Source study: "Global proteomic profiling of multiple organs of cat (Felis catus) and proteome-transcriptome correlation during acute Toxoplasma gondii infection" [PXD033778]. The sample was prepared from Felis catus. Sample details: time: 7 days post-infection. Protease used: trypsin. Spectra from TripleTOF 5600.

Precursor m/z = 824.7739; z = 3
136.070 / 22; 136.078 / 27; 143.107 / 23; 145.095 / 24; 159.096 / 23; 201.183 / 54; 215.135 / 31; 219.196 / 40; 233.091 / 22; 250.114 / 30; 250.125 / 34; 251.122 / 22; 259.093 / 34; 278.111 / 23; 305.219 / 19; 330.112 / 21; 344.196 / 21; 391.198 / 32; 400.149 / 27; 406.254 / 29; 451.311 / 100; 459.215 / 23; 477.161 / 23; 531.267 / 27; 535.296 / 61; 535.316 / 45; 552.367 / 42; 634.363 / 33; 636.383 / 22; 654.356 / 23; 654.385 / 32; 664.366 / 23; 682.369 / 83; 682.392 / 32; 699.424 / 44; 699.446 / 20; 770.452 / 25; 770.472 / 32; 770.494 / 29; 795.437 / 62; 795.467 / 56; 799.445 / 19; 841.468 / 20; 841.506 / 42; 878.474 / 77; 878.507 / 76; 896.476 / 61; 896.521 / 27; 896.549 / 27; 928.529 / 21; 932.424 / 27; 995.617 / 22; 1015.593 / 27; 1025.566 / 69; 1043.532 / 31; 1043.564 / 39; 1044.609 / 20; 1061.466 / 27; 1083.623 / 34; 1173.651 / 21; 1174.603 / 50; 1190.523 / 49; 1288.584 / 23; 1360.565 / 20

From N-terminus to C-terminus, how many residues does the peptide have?
Residues: 16.

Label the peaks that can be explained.
y1 (451.311) | y2 (552.367) | y3 (699.424) | y4 (770.472) | y5 (841.506) | y7 (1083.623) | b1 (406.254) | b2 (535.296) | b3 (682.369) | b4 (795.467) | b6 (1043.564) | b7 (1174.603) | y3-NH3 (682.392) | b3-H2O (664.366) | b5-H2O (878.507) | b6-H2O (1025.566) | a3 (654.385) | int. AAFT (391.198)

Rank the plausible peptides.
[iTRAQ8plex]-TEFLTFMNTELAAFTK[iTRAQ8plex] (confidence 90%)

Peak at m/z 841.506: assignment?
m/z 841.506 = y5; the last 5 residues (AAFTK), charge 1+.

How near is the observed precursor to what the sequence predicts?
Error in ppm: -9.4 (calculated m/z 824.7817).

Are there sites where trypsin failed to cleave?
It has none.

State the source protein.
Protein S100 (S100A11, A0ABI7ZF55), residues 37 to 52.